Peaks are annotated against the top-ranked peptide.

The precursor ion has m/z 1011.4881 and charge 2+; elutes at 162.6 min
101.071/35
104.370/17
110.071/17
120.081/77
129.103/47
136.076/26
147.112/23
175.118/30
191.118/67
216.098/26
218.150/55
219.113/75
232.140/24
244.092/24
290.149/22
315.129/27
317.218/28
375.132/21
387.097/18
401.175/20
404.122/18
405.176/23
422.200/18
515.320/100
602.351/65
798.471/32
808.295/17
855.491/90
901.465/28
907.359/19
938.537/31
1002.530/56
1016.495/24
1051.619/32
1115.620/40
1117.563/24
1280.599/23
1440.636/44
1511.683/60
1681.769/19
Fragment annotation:
- Imm-Q, 101.071
- Imm-F, 120.081
- y_1-H2O, 129.103
- y_1, 147.112
- a_2, 191.118
- internal DQ-CO, 216.098
- y_2, 218.150
- b_2, 219.113
- internal DQ, 244.092
- b_3, 290.149
- internal ADQ, 315.129
- y_3, 317.218
- internal C(+57.02)DV, 375.132
- internal DQC(+57.02), 404.122
- b_4, 405.176
- y_5, 515.320
- y_6, 602.351
- y_8, 798.471
- b_7, 808.295
- y_9, 855.491
- b_8, 907.359
- y_10, 1002.530
- y_11-CH4SO, 1051.619
- y_11, 1115.620
Possible sequences:
  AFADQC(+57.02)DVIM(+15.99)GPVSPTVAK, probability 99%
Modifications: carbamidomethylation on C6 and oxidation on M10; Calculated mass: 2020.9598 Da; Mass error: +0.9 ppm; Intensity explained: 71%; Protein: Glutamyl-tRNA(Gln) amidotransferase subunit A (gatA, Q7WEV1); Location: 412-430; Organism: Bordetella bronchiseptica

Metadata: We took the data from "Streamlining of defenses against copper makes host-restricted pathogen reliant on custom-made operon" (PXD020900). Sample origin: Bordetella bronchiseptica. Cleaved with trypsin. Tandem mass spectra were obtained on Q Exactive.